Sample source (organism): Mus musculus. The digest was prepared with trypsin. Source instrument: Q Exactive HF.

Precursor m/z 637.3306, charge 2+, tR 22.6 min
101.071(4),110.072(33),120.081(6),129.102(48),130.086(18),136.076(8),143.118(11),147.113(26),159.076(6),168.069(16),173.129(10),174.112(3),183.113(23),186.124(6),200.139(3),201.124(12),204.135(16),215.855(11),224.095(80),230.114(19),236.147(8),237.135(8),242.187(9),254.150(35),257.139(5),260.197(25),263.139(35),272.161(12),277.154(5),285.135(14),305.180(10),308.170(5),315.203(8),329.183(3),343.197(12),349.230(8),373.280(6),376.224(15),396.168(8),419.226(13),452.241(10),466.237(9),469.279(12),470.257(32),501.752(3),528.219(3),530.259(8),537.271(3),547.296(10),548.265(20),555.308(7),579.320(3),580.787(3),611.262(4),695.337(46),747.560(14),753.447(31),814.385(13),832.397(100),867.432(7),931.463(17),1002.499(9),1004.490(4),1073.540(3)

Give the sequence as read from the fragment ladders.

Precursor record: m/z 637.3306 | charge 2+ | neutral mass 1272.647 Da.

Start at 19.018 (water plus a proton) and follow the y series from the C-terminus:
y1 147.113: +128.095 = K
y2 204.135: +57.022 = G
y3 305.180: +101.045 = T
y4 419.226: +114.046 = N
y5 548.265: +129.039 = E
y6 695.337: +147.072 = F
y7 832.397: +137.060 = H
y8 931.463: +99.066 = V
y9 1002.499: +71.036 = A
y10 1073.540: +71.041 = A
Step from the last y ion to MH+: 200.11 = a gap that could be L/I + S, or T + V

b series read N-terminus first; origin at a proton (1.007):
b2 201.124: +200.117 = a gap that could be L/I + S, or T + V
b3 272.161: +71.037 = A
b4 343.197: +71.036 = A
b6 579.320: +236.123 = a gap that could be H + V

Sequence with mass gaps: <200.117>AAVHFENTGK.

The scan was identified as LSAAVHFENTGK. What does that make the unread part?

Gap 200.117 -> LS (200.116)
Its calculated mass is 1272.646 Da, and the precursor gives 1272.647.

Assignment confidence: confident, 99%
Labelled peaks: {"H immonium": 110.072, "F immonium": 120.081, "y(1)-H2O": 129.102, "y(1)-NH3": 130.086, "y(1)": 147.113, "internal SA": 159.076, "a(2)": 173.129, "b(2)-H2O": 183.113, "y(2)-H2O": 186.124, "b(2)": 201.124, "y(2)": 204.135, "internal SAA": 230.114, "internal VH": 237.135, "b(3)-H2O": 254.150, "internal HF-CO": 257.139, "b(3)": 272.161, "internal HF": 285.135, "y(3)": 305.180, "internal AVH": 308.170, "a(4)": 315.203, "internal SAAV": 329.183, "b(4)": 343.197, "y(4)": 419.226, "y(8)++": 466.237, "y(9)++": 501.752, "internal HFEN": 528.219, "y(5)-H2O": 530.259, "y(10)++": 537.271, "y(5)": 548.265, "b(6)": 579.320, "y(11)++": 580.787, "y(6)": 695.337, "y(7)-H2O": 814.385, "y(7)": 832.397, "y(8)": 931.463, "y(9)": 1002.499, "y(10)": 1073.540}